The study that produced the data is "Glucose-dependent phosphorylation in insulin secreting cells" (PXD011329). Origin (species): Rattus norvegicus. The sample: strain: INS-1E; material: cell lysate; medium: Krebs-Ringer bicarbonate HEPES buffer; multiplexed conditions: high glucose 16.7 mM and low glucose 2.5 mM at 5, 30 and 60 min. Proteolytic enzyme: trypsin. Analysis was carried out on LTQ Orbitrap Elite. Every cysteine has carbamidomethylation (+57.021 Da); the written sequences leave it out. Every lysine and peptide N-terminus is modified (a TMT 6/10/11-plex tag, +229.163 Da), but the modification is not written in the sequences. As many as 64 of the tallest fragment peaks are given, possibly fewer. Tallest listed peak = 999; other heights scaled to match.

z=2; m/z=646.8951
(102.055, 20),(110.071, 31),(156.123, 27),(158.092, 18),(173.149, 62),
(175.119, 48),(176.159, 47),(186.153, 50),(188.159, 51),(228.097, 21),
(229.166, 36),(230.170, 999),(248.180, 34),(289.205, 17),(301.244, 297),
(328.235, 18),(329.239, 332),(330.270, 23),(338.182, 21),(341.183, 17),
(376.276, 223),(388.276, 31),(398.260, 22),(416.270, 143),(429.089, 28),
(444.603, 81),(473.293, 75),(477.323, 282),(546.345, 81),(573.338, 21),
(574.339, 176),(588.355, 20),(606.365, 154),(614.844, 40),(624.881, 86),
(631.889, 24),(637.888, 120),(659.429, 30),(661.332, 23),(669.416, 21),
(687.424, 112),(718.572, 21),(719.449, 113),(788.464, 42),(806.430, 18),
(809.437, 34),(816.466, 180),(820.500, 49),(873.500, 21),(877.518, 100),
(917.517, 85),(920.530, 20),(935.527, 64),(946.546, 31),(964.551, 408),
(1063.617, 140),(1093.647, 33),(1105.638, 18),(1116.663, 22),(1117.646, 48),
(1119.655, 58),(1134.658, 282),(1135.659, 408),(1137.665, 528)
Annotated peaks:
y1	376.276
y2	477.323
y3	606.365
y4	719.449
y5	820.500
y6	877.518
y7	964.551
b1	329.239
b2	416.270
b3	473.293
b4	574.339
b5	687.424
b6	816.466
b7	917.517
y3-H2O	588.355
y7-H2O	946.546
b2-H2O	398.260
b5-H2O	669.416
a1	301.244
a2	388.276
a4	546.345
a5	659.429
precursor-H2O²⁺	637.888
immonium E	102.055
whole tag	230.170
Peptide: VSGTLETK [confident, 99%]
Modifications: only the fixed ones; Molecular formula: C51[13C]8H103N11[15N]2O18; Mass error: +0.3 ppm; Share of listed intensity explained: 61%; Bonds covered: 7 of 7; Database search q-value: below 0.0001; Measured neutral mass: 1291.776 Da